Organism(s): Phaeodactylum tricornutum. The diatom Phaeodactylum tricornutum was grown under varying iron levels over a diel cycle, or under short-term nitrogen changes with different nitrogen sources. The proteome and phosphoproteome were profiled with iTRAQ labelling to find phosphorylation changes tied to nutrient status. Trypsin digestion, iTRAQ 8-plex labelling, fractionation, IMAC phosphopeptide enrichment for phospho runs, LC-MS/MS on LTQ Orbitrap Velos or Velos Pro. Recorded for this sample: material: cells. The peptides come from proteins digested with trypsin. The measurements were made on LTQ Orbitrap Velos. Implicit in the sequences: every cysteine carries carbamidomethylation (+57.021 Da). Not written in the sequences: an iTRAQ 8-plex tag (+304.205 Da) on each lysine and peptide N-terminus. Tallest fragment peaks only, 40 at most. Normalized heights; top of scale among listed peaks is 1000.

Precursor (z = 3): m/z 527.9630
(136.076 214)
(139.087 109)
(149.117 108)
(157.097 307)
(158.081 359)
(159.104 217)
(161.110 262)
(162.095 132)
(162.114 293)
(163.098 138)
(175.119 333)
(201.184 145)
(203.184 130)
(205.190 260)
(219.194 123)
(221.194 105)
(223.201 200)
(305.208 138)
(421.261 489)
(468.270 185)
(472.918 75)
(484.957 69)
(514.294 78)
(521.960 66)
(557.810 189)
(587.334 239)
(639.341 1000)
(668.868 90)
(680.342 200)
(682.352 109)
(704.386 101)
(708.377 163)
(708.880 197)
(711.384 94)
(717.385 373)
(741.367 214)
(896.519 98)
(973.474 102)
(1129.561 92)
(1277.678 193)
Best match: YSADKYAR (confident)
PTMs: only the fixed ones; Molecular formula: C57[13C]14H112N18[15N]2O20; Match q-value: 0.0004; From protein: Chlorophyll a-b binding protein, chloroplastic (PTTT1_LOCUS40179, A0A8J9X6J9)
Peak labels: {"175.119": "y1", "421.261": "y4++", "514.294": "y6++", "557.810": "y7++", "468.270": "b1", "741.367": "b4", "587.334": "b5++", "668.868": "b6++", "704.386": "b7++", "521.960": "p-H2O+++", "136.076": "imm. Y"}